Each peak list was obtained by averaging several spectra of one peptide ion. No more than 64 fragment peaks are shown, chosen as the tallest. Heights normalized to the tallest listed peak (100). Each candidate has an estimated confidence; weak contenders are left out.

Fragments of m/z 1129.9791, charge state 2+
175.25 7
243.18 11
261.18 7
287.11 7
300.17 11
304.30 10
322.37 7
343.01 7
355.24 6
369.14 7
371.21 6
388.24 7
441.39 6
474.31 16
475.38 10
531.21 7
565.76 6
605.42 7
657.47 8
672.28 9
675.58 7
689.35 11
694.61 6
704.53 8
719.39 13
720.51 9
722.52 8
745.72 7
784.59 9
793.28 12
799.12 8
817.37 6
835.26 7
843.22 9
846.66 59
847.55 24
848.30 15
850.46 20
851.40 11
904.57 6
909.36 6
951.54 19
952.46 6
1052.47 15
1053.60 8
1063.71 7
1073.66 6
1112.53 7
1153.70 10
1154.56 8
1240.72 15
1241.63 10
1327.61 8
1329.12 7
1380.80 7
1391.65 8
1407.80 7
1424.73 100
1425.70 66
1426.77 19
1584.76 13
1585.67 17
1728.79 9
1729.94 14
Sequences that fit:
1. LEGAC(+57.02)GSC(+57.02)PSSTTTMNMGIER [99%]
Elemental formula: C87H147N27O35S4
Monoisotopic mass: 2257.9436 Da
Intensity explained: 58%
Order not shown by the fragments: G6-S7, G18-I19
Peaks accounted for:
y1 175.25
b2 243.18
y2-NH3 287.11
b3 300.17
y2 304.30
b4 371.21
y4 474.31
b5 531.21
y5 605.42
b7-H2O 657.47
y6 719.39
y14++ 793.28
b8-H2O 817.37
b8 835.26
y7 850.46
y7 M+1 851.40
a9 904.57
y8 951.54
y8 M+1 952.46
y9 1052.47
y9 M+1 1053.60
y20++ 1073.66
y10 1153.70
y10 M+1 1154.56
y11 1240.72
y11 M+1 1241.63
y12 1327.61
b14-H2O 1391.65
y13-NH3 1407.80
y13 1424.73
y13 M+1 1425.70
y14 1584.76
y16 1728.79

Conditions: organism=Zea mays. Note that fragmentation was by HCD. Fragment m/z values are accurate only to about 0.5.